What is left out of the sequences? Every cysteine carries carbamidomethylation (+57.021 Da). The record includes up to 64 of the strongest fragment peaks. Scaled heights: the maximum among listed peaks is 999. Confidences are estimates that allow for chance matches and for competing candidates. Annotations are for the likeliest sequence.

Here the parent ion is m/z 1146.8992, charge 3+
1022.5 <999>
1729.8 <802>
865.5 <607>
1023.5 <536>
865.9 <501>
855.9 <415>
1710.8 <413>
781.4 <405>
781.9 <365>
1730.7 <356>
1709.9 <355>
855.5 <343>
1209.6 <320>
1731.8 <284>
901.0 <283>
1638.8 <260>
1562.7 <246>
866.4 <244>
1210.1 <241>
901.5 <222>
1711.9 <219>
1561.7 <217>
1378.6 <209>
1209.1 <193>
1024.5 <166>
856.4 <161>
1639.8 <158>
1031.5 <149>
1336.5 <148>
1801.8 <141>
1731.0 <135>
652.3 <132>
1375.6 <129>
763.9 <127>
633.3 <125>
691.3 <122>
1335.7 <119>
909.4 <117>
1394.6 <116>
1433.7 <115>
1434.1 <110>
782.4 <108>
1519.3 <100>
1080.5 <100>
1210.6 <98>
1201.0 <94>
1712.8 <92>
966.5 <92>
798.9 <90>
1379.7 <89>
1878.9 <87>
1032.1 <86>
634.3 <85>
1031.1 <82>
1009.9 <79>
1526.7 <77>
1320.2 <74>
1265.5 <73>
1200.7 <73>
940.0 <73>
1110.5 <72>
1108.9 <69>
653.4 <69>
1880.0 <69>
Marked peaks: 633.3 b13 2+; 652.3 b7; 653.4 b7 iso1; 691.3 y6; 763.9 b15 2+; 781.4 y15 2+; 855.9 b17 2+; 865.5 y17 2+; 901.0 y18 2+; 1022.5 y9; 1023.5 y9 iso1; 1031.5 y20 2+; 1080.5 b11; 1209.1 b25 2+; 1265.5 b13; 1335.7 y13; 1378.6 b14; 1379.7 b14 iso1; 1561.7 y15; 1562.7 y15 iso1; 1638.8 b16; 1639.8 b16 iso1; 1709.9 b17; 1710.8 b17 iso1; 1729.8 y17; 1730.7 y17 iso1
Peptide: HSAAGLDPSLMNAIFLAPAPEGQGAPSFGMVEQK
ID confidence: high, 90%
Other possibilities: none found
Modified residues: none
Chemical formula: C152H236N40O47S2
Calculated mass: 3437.6748 Da
Intensity explained: 57%
Bonds covered: 11 of 33

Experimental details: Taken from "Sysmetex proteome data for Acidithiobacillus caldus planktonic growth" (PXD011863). Taxonomy: Acidithiobacillus caldus. Sample details: material: planktonic cells. The peptides come from proteins digested with trypsin. MS/MS acquired on LTQ Orbitrap Elite. Fragments were measured at unit resolution, so match them within 0.5 m/z.